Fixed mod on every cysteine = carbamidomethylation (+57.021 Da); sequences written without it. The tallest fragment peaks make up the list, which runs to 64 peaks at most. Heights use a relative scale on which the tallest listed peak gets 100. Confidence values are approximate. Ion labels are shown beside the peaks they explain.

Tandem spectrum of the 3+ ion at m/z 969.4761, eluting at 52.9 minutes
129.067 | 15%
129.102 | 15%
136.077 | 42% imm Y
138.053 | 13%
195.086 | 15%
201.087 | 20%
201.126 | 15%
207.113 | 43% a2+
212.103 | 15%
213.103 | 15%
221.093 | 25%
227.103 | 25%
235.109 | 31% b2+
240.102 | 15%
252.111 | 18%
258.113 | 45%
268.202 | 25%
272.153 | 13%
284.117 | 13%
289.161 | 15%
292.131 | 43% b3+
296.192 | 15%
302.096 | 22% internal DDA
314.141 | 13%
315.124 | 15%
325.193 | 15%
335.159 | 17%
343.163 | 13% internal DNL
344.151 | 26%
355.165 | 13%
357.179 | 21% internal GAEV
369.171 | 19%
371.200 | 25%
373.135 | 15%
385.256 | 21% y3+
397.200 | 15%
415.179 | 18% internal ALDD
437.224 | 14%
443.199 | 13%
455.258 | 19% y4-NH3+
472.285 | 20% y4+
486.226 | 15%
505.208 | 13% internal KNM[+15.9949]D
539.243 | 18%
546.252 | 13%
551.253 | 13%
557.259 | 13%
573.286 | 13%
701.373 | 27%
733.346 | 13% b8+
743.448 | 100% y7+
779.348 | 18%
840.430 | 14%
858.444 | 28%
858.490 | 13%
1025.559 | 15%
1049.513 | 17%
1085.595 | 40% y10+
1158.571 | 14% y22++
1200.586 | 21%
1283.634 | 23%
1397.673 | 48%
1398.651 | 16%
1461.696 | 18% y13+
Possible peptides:
1) AYGAEVAAALDDAVKNM[+15.9949]DNLDSALSPLR 90%
Modifications: oxidation on M17
Calculated mass: 2905.4128 Da
Error: -2.2 ppm
Explained intensity: 36%
Bonds covered: 9 of 27
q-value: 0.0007
Precursor neutral mass: 2905.406 Da

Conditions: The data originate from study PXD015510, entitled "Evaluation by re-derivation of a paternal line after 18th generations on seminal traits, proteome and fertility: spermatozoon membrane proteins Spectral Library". The material is from Oryctolagus cuniculus cuniculus. Pooled sperm membrane protein extracts resolved by 1D SDS-PAGE, 5 gel slices in-gel trypsin digested; nanoLC C18 30-min gradient on TripleTOF 5600, data-dependent acquisition for SWATH spectral library. Recorded for this sample: strain: paternal line R; material: spermatozoa. Protease used: trypsin. Measured on TripleTOF 5600.